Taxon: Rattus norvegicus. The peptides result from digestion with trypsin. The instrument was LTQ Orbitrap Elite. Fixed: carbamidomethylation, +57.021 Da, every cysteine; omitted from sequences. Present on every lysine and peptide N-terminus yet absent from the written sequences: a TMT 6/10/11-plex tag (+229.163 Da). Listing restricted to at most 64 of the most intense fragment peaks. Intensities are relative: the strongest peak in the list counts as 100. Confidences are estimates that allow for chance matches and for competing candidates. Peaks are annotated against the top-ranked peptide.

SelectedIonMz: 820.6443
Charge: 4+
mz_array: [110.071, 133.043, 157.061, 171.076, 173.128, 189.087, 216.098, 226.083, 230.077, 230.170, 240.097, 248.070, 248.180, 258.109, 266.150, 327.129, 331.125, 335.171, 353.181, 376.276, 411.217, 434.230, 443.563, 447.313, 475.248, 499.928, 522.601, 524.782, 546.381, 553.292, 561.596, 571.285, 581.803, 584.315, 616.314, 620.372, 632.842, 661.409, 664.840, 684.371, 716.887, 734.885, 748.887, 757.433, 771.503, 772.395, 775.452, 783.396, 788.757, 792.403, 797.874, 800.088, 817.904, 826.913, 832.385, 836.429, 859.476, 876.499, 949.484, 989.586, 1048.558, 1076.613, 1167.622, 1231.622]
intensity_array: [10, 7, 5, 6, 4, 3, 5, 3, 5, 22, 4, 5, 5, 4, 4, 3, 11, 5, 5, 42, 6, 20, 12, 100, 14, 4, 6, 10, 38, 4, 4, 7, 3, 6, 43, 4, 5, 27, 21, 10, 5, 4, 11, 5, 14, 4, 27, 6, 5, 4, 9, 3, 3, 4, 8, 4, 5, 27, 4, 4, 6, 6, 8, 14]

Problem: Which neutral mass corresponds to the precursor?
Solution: Multiplying (m/z − 1.00728) by 4 gives a neutral mass of 3278.548 Da.

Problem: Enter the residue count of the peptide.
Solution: Residue count: 27.

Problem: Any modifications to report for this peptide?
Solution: Yes, list oxidation on M2 and phosphorylation on S10.

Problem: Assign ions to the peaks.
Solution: 110.071 imm H | 133.043 imm C(cam) | 171.076 internal ST-H2O | 189.087 internal ST | 216.098 internal TN | 230.077 internal ND | 230.170 intact tag | 248.070 internal SC | 266.150 internal PPA | 331.125 internal TND | 353.181 internal PPAS | 376.276 y1 | 411.217 b5 2+ | 434.230 b2 | 447.313 y2 | 475.248 b6 2+ | 524.782 b7 2+ | 546.381 y3 | 553.292 b8 2+ | 571.285 b3 | 581.803 b9 2+ | 616.314 b10-H3PO4 2+ | 620.372 b4-CH4SO | 661.409 y4 | 664.840 b11-H3PO4 2+ | 684.371 b4 | 748.887 b13-H3PO4 2+ | 757.433 b5-CH4SO | 775.452 y5 | 792.403 b14-H3PO4 2+ | 797.874 b13 2+ | 832.385 b14-H2O 2+ | 859.476 y6-NH3 | 876.499 y6 | 949.484 b6 | 989.586 y7 | 1048.558 b7 | 1076.613 y8 | 1231.622 b10-H3PO4

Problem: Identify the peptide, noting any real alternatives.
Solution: GM(ox)HIHQVGGS(ph)PPASSTSSCSLTNDVAK [0.99]

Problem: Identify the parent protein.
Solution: Regulatory associated protein of MTOR, complex 1 (Rptor, D3ZDU2), residues 886 to 912.

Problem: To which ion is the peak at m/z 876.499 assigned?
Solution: m/z 876.499 is labelled y6, which refers to the last 6 residues (TNDVAK), charge 1+.

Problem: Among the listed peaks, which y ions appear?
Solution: y1, y2, y3, y4, y5, y6, y7 and y8.

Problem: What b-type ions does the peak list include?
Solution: b2, b3, b4, b5, b6, b7, b8, b9 and b13.